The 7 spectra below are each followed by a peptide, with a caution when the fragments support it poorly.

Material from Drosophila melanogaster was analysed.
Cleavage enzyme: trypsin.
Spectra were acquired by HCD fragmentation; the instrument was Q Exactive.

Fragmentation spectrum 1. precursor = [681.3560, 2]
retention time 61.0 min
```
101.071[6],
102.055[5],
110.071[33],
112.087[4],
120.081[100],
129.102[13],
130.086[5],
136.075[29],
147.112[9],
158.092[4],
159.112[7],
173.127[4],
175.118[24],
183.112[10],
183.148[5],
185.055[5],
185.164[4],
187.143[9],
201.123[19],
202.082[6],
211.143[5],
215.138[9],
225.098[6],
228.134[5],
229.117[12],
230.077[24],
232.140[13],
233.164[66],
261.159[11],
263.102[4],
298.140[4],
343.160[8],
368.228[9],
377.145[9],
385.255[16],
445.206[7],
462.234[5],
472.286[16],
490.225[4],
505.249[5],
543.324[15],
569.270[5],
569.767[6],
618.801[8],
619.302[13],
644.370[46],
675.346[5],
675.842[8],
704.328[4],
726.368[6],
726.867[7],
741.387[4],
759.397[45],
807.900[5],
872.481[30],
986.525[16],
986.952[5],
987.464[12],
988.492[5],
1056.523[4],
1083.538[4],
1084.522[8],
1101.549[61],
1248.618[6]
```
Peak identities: y1 +R at 175.118, y3 +PL at 385.255, y4 +S at 472.286, y5 +A at 543.324, y6 +T at 644.370, y7 +D at 759.397, y8 +L at 872.481, y9 +N at 986.525, y10 +N(deam) at 1101.549, y11 +F at 1248.618, b2 +LF at 261.159, b4 +N(deam)N at 490.225, y1-NH3 at 158.092, y3-NH3 at 368.228, y7-H2O at 741.387, y10-H2O at 1083.538, y10-NH3 at 1084.522, a2 at 233.164, a4 at 462.234, int(PL-CO) at 183.148, int(LD-CO) at 201.123, int(N(deam)N-CO) at 202.082, int(PL) at 211.143, int(NL) at 228.134, int(LD) at 229.117, int(N(deam)N) at 230.077, int(FN(deam)) at 263.102, int(N(deam)NL) at 343.160, int(FN(deam)N) at 377.145, imm(R-NH3) at 112.087, imm(F) at 120.081
Best hit: LFN(deam)NLDTASPLR (confidence 0.99)
Modifications: deamidation on N3 | Chemical formula: C60H96N16O20 | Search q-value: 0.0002 | Observed mass: 1360.697 Da

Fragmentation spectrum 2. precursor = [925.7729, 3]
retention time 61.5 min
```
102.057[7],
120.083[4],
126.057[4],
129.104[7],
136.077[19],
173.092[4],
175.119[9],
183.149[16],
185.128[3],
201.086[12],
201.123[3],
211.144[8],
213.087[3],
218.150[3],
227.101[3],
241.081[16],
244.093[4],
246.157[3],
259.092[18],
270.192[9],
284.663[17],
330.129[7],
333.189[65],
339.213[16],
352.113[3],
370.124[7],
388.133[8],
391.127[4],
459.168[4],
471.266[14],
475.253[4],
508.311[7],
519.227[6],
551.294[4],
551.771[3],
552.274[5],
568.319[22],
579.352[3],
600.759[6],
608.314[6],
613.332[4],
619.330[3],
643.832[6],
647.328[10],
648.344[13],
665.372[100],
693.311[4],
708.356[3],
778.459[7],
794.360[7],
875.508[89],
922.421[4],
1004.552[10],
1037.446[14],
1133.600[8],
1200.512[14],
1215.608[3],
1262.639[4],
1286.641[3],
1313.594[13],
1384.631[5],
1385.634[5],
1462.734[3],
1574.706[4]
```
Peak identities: y1 +R at 175.119, y2 +A at 246.157, y4 +PQ at 471.266, y5 +P at 568.319, y5²⁺ at 284.663, y6 +P at 665.372, y6²⁺ at 333.189, y7 +L at 778.459, y8 +P at 875.508, y9 +E at 1004.552, y10 +E at 1133.600, y11 +E at 1262.639, b2 +RL at 270.192, b5 +S(ph)PI at 647.328, b6 +M(ox) at 794.360, b7 +Q at 922.421, b8 +D at 1037.446, b8²⁺ at 519.227, b9 +Y at 1200.512, b9²⁺ at 600.759, b10 +I at 1313.594, b11 +A at 1384.631, y5-NH3 at 551.294, y6-NH3 at 648.344, b3-H3PO4 at 339.213, b9-H3PO4²⁺ at 551.771, b10-H3PO4 at 1215.608, b10-H3PO4²⁺ at 608.314, b11-H3PO4²⁺ at 643.832, b12-H3PO4²⁺ at 708.356, a5 at 619.330, int(AE-CO) at 173.092, int(PI-CO) at 183.149, int(IA) at 185.128, int(AE) at 201.086, int(PI) at 211.144, int(EP) at 227.101, int(EE-H2O) at 241.081, int(QD) at 244.093, int(EE) at 259.092, int(AEE) at 330.129, int(EEE-H2O) at 370.124, int(EEE) at 388.133, int(M(ox)QD) at 391.127, int(AEEE) at 459.168, imm(Y) at 136.077, b9-H3PO4²⁺ M+1 at 552.274, b11 M+1 at 1385.634
Best hit: RLS(ph)PIM(ox)QDYIAEEEEPLPPPQAR (confidence 0.98)
Modifications: phosphorylation on S3 and oxidation on M6 | Chemical formula: C118H188N31O42PS | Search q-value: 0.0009 | Observed mass: 2774.297 Da

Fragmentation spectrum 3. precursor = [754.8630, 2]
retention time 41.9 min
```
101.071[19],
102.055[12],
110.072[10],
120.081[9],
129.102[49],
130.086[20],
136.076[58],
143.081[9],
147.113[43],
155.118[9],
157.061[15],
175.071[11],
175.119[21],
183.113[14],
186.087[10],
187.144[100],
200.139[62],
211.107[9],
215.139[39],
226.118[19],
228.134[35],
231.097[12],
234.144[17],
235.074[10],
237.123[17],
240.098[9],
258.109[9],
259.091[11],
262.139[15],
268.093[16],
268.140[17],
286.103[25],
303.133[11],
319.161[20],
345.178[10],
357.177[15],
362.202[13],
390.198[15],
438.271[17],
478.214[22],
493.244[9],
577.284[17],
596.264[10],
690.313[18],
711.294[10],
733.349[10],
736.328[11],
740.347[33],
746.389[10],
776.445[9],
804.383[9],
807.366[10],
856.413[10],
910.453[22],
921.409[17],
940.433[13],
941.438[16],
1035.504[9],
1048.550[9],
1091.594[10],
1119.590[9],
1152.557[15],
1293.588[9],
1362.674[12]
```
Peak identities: y1 +K at 147.113, y4 +GSA at 362.202, y5 +M at 493.244, y7 +NE at 736.328, y8 +A at 807.366, y9 +N at 921.409, b2 +TI at 215.139, y1-H2O at 129.102, y1-NH3 at 130.086, y2-H2O at 200.139, y4-NH3 at 345.178, a2 at 187.144, int(ELN) at 357.177, imm(E) at 102.055
Best hit: TIEELNANEMGSAK isolated at M+2 (confidence 0.99)
Modifications: none | Chemical formula: C61H103N17O25S | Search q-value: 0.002 | Observed mass: 1507.711 Da (M+2 peak)

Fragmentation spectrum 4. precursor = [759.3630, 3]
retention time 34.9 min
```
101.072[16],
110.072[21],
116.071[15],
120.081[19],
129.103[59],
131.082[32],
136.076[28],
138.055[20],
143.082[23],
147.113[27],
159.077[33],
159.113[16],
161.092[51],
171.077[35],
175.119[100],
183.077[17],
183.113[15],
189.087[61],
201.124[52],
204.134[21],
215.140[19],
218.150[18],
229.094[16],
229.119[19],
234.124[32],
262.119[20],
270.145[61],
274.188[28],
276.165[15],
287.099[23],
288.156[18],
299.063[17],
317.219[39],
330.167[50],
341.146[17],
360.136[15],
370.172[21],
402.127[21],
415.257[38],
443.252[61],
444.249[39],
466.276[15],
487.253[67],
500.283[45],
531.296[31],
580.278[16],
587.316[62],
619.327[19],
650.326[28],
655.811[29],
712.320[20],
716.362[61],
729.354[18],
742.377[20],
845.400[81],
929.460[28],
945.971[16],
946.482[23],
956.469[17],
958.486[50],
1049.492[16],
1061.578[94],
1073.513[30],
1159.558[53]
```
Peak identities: y1 +K at 147.113, y2 +A at 218.150, y4 +PE at 444.249, y10 at 1159.558, y10²⁺ at 580.278, y13²⁺ +AQV at 729.354, b2 +TS at 189.087, b3 +V at 288.156, y1-H2O at 129.103, y2-NH3 at 201.124, y3-NH3 at 330.167, y6-H3PO4 at 650.326, y10-H3PO4 at 1061.578, y10-H3PO4²⁺ at 531.296, y18-H3PO4²⁺ at 945.971, b2-H2O at 171.077, b3-H2O at 270.145, a2 at 161.092, int(NNM) at 360.136, imm(Q) at 101.072, imm(H) at 110.072
Best hit: TSVTANNMAQVPVSKHS(ph)PEAK (confidence 0.75); alternatively TSVTANNMAQVPVS(ph)KHSPEAK (confidence 0.10); alternatively another sequence or form (confidence 0.15)
The doubt is over which residue is modified.
Observed mass: 2275.067 Da

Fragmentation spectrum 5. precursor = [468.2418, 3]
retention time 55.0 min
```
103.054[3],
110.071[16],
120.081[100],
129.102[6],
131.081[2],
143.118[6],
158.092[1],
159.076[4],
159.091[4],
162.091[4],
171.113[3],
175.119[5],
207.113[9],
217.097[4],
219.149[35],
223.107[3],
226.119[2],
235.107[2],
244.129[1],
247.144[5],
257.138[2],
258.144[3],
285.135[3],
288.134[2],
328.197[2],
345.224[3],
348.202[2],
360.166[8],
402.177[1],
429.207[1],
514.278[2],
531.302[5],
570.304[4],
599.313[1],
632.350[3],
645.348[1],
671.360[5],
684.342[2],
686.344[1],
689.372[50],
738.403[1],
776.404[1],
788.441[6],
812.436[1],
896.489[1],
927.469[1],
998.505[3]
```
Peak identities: y2 +FG at 223.107, y3 +H at 360.166, y5 +PL at 570.304, y6 +N at 684.342, y7 +K at 812.436, y8 +D at 927.469, y9 +A at 998.505, b2 +FS at 235.107, b2-H2O at 217.097, b3-H2O at 288.134, a2 at 207.113, int(SA-CO) at 131.081, int(AV-CO) at 143.118, int(SA) at 159.076, int(AV) at 171.113, int(DK) at 244.129, int(HF-CO) at 257.138, int(SAV) at 258.144, int(HF) at 285.135, int(PLH) at 348.202, int(ADKN) at 429.207, imm(H) at 110.071, imm(F) at 120.081
Best hit: FSAVADKNPLHFG (confidence 0.99)
Modifications: none | Chemical formula: C65H95N17O18 | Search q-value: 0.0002 | Observed mass: 1401.704 Da

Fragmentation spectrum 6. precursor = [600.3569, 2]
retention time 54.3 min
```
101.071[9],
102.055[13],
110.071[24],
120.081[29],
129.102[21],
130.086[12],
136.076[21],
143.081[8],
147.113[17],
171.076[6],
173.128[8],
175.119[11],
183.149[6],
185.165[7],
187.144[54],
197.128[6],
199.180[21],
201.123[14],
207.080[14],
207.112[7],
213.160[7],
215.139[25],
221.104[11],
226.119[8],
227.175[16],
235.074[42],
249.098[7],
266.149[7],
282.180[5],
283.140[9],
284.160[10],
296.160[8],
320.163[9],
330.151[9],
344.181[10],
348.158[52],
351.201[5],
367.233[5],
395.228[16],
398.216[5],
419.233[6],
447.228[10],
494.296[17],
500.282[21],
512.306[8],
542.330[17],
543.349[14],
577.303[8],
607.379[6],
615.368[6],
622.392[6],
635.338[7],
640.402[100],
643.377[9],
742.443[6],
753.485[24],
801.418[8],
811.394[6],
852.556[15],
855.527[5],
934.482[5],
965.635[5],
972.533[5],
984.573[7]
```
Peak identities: y1 +K at 147.113, y5 at 542.330, y6 +T at 643.377, y7 +V at 742.443, y8 +L at 855.527, y9 +E at 984.573, b2 +TL at 215.139, b3 +E at 344.181, y1-H2O at 129.102, y1-NH3 at 130.086, b2-H2O at 197.128, a2 at 187.144, imm(E) at 102.055
Best hit: TLELVTPNAIK isolated at M+1 (confidence 0.99)
Modifications: none | Chemical formula: C54H95N13O17 | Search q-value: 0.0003 | Observed mass: 1198.699 Da (M+1 peak)

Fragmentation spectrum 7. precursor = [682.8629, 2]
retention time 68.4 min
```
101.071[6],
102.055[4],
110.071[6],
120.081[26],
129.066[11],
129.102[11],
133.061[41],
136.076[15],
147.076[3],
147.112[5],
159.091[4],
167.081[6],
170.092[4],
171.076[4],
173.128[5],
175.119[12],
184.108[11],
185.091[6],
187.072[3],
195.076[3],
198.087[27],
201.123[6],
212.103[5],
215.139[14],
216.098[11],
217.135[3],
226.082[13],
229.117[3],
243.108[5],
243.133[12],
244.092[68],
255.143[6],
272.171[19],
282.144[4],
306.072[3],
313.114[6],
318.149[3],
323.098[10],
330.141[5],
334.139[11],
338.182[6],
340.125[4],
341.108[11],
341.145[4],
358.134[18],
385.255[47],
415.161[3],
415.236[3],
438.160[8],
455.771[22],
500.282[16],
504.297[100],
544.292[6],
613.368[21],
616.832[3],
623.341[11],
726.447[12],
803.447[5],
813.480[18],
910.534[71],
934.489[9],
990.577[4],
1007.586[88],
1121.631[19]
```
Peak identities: y1 +R at 175.119, y2 +P at 272.171, y3 +L at 385.255, y4 +D at 500.282, y5 +L at 613.368, y6 +L at 726.447, y7 +S at 813.480, y8 +P at 910.534, y8²⁺ at 455.771, y9 +P at 1007.586, y9²⁺ at 504.297, y10 +N at 1121.631, b2 +N(deam)Q at 244.092, b3 +N at 358.134, y2-NH3 at 255.143, y11-NH3²⁺ at 616.832, b2-H2O at 226.082, b3-H2O at 340.125, b3-NH3 at 341.108, b4-NH3 at 438.160, a2 at 216.098, a3 at 330.141, int(PS-H2O) at 167.081, int(SL-CO) at 173.128, int(NP-CO) at 184.108, int(PS) at 185.091, int(SL) at 201.123, int(NP) at 212.103, int(LD) at 229.117, int(QN) at 243.108, int(PPS) at 282.144, int(PPSLLD) at 623.341, imm(Q) at 101.071
Best hit: N(deam)QNPPSLLDLPR (confidence 0.80); alternatively NQ(deam)NPPSLLDLPR (confidence 0.15)
The doubt is over which residue is modified.
Observed mass: 1363.711 Da